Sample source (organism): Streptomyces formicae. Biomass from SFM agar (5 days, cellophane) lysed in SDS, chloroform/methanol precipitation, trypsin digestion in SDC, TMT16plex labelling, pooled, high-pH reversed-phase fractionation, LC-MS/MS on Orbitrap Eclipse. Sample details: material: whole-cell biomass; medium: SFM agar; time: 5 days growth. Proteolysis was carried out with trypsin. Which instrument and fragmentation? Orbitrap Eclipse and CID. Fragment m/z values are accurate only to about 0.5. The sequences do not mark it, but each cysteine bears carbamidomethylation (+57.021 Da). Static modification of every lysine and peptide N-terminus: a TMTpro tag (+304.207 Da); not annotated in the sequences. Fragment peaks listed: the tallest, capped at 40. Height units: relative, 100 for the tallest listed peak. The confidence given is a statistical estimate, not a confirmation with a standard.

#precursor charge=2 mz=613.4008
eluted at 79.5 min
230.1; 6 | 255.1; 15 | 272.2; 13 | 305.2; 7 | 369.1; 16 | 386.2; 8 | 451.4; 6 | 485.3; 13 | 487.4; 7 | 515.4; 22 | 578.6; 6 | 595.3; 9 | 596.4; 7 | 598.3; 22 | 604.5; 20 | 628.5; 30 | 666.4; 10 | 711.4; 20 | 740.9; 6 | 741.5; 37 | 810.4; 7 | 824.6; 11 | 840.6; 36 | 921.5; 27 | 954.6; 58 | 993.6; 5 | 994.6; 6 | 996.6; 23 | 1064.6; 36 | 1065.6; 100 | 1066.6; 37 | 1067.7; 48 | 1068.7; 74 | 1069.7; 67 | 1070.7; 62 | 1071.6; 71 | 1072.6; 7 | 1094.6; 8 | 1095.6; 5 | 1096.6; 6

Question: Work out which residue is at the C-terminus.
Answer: Residue: arginine (R).

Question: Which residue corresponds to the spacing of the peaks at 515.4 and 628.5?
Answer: The residue mass of leucine or isoleucine (L/I) is 113.1, which matches the gap of 113.1.

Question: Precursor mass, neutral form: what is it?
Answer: 1224.787 Da; that is (m/z − 1.00728) times 2.

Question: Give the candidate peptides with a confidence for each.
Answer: PLLLVNPR (firm, 99%)

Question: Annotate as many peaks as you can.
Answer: 272.2 [y2], 386.2 [y3], 485.3 [y4], 598.3 [y5], 711.4 [y6], 824.6 [y7], 515.4 [b2], 628.5 [b3], 741.5 [b4], 840.6 [b5], 954.6 [b6], 255.1 [y2-17], 369.1 [y3-17], 487.4 [a2], 604.5 [precursor-18(2+)]

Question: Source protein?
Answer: Shikimate kinase (aroK, A0A291Q472), residues 119 to 126.

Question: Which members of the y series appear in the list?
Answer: y2, y3, y4, y5, y6 and y7.

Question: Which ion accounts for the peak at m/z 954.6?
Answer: m/z 954.6 is identified as b6, representing the first 6 residues (PLLLVN), charge 1+.

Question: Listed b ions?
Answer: b2, b3, b4, b5 and b6.